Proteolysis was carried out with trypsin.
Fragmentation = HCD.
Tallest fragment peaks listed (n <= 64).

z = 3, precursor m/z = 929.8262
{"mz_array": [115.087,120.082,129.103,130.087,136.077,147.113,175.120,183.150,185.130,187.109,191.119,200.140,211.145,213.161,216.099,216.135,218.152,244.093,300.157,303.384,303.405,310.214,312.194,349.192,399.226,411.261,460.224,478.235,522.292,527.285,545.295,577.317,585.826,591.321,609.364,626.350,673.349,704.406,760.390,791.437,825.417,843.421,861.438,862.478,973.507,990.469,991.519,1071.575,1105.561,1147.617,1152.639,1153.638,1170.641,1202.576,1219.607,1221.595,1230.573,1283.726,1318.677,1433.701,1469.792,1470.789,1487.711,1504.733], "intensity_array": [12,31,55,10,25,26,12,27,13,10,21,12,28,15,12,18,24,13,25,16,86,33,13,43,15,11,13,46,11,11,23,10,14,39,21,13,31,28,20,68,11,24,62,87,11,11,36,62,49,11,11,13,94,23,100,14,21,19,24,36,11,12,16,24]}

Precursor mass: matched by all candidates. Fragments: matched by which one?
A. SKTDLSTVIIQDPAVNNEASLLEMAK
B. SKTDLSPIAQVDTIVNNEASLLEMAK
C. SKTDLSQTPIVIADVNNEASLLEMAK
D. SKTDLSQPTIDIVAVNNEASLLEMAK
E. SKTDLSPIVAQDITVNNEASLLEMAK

C: SKTDLSQTPIVIADVNNEASLLEMAK. Match counts for b and y ions: 15 for A, 16 for B, 23 for C, 17 for D and 16 for E.

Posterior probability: 99%
Fragment ions:
y(1)-H2O 129.103
y(1)-NH3 130.087
y(1) 147.113
int PI-CO 183.150
int IA 185.130
y(2)-H2O 200.140
int PI 211.145
int IV 213.161
int SQ 216.099
b(2) 216.135
y(2) 218.152
int NE 244.093
b(3)-NH3 300.157
int PIV 310.214
int TPI 312.194
y(3) 349.192
int VIAD 399.226
int TPIV 411.261
y(4)-H2O 460.224
y(4) 478.235
b(5)-H2O 527.285
b(5) 545.295
b(11)-NH3^2 577.317
b(11)^2 585.826
y(5) 591.321
int PIVIAD 609.364
y(6) 704.406
b(7) 760.390
y(7) 791.437
b(8)-H2O 843.421
b(8) 861.438
y(8) 862.478
y(9)-H2O 973.507
y(9) 991.519
b(10) 1071.575
y(10) 1105.561
b(11)-H2O 1152.639
b(11)-H2O 13C 1153.638
b(11) 1170.641
y(11)-NH3 1202.576
y(11) 1219.607
b(12) 1283.726
y(12) 1318.677
y(13) 1433.701
b(14) 1469.792
b(14) 13C 1470.789
y(14)-NH3 1487.711
y(14) 1504.733